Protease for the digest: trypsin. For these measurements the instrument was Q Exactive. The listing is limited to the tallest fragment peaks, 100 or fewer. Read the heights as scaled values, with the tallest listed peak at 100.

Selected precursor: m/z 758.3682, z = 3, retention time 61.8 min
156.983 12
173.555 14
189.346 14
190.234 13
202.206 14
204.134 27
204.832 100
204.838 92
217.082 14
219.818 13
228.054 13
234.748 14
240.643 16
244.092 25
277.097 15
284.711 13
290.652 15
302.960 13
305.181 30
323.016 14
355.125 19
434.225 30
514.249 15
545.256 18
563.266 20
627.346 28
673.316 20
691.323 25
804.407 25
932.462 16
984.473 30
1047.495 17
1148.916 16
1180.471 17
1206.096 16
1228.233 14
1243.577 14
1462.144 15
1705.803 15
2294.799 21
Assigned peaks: y2 at 204.134; y3 at 305.181; y4 at 434.225; y5 at 563.266; y6 at 691.323; y7 at 804.407; y8 at 932.462; y9 at 1047.495; b6 at 627.346; b9 at 984.473; y5-H2O at 545.256; y6-H2O at 673.316
Proposed sequence: KNLEAANQDLEDQIQEETGK (99%)
PTMs: none | Elemental formula: C93H153N27O39 | Calculated monoisotopic mass: 2272.0819 Da | Cleavages seen: 10 of 19